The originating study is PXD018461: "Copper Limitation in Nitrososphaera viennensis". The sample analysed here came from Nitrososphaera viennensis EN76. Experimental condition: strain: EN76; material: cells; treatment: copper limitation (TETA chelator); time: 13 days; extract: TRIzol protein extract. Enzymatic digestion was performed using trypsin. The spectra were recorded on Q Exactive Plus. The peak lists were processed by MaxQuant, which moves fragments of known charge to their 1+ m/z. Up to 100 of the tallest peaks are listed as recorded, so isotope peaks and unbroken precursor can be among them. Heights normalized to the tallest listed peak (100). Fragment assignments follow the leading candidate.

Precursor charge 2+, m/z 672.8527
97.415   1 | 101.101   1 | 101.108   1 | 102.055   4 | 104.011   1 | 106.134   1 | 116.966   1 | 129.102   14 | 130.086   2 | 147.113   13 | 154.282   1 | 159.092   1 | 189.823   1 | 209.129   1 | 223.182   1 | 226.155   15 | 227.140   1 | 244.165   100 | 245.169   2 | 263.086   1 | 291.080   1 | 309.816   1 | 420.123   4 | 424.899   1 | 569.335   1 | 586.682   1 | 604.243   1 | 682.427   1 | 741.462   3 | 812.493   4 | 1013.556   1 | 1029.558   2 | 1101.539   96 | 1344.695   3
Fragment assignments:
147.113: y1 +K
244.165: y2 +P
741.462: y6
812.493: y7 +A
291.080: b2 +C[Pyro-carbamidomethyl]F
420.123: b3 +E
604.243: b5 +LA
1101.539: b9
129.102: y1-H2O
130.086: y1-NH3
226.155: y2-H2O
227.140: y2-NH3
263.086: a2
1344.695: precursor
101.108: immonium K
102.055: immonium E
245.169: y2 13C
Likeliest peptide: C[Pyro-carbamidomethyl]FELALRIDPK (70%)
Neutral mass: 1343.691 Da